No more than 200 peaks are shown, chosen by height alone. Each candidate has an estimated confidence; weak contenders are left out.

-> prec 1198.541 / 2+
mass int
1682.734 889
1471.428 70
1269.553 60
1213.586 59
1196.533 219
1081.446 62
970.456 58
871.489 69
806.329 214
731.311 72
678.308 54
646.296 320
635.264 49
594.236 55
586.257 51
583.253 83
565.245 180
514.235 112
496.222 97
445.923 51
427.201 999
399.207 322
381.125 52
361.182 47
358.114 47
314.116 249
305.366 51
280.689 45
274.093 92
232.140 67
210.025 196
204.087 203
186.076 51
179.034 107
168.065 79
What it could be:
  C[Pyro-carbamidomethyl]AVISSIPAGTSSTFQC[Carbamidomethyl]PGMEGR [40%]
Observed mass: 2395.067 Da
Peaks accounted for:
427.201: b4
1682.734: y16
399.207: a4
646.296: y6
314.116: b3
806.329: y7
514.235: b5
496.222: b5-H2O
583.253: b6-H2O
232.140: y2
1081.446: y9
1269.553: y11
635.264: y11^2
361.182: y3

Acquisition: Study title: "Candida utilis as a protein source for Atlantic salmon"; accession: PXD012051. Material from Salmo salar was analysed. Conditions of this sample: material: blood plasma. The protein sample was treated with trypsin for digestion. Acquisition instrument: Q Exactive.